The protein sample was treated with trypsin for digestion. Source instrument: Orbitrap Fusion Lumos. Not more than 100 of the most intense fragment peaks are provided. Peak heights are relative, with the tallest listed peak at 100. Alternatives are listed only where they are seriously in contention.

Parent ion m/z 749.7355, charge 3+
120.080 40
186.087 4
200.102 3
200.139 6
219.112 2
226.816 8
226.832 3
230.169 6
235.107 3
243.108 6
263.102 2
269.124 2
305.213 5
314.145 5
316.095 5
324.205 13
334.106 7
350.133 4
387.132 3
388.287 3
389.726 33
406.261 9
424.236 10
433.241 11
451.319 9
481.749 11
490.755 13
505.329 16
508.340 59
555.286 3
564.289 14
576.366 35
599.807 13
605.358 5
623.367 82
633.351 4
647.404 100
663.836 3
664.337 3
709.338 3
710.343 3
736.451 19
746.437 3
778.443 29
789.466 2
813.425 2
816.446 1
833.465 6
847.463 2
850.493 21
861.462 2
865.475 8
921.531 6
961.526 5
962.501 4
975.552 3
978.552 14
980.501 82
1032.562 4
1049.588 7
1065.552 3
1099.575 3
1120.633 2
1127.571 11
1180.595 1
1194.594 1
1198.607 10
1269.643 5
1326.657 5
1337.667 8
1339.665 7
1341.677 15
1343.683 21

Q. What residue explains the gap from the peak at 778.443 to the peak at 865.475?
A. Peak-to-peak difference 87.032; matches serine (S), residue mass 87.032.

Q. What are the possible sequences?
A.
- [TMTpro]-TVAAMSDFAAGANIDGK[TMTpro] 0.99

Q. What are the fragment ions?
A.
y1 +K[TMTpro]	451.319
y2 +G	508.340
y3 +D	623.367
y4 +I	736.451
y5 +N	850.493
y6 +A	921.531
y7 +G	978.552
y8 +A	1049.588
y9 +A	1120.633
b1 +[TMTpro]-T	406.261
b2 +V	505.329
b3 +A	576.366
b4 +A	647.404
b5 +M	778.443
b6 +S	865.475
b7 +D	980.501
b8 +F	1127.571
b9 +A	1198.607
b10 +A	1269.643
b11 +G	1326.657
y3-18	605.358
y5-17	833.465
y7-17	961.526
y8-17	1032.562
b6-18	847.463
b9-18	1180.595
a8	1099.575
internal AN	186.087
internal AAG	200.102
internal FA	219.112
internal DF-28	235.107
internal GAN	243.108
internal DF	263.102
internal AGAN	314.145
internal MSD-18	316.095
internal MSD	334.106
internal SDF	350.133
imm F	120.080
whole tag	305.213

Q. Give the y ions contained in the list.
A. y1, y2, y3, y4, y5, y6, y7, y8 and y9.

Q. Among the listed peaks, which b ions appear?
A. b1, b2, b3, b4, b5, b6, b7, b8, b9, b10 and b11.

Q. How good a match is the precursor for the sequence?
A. Since the calculated m/z is 749.7360, the error works out to -0.7 ppm.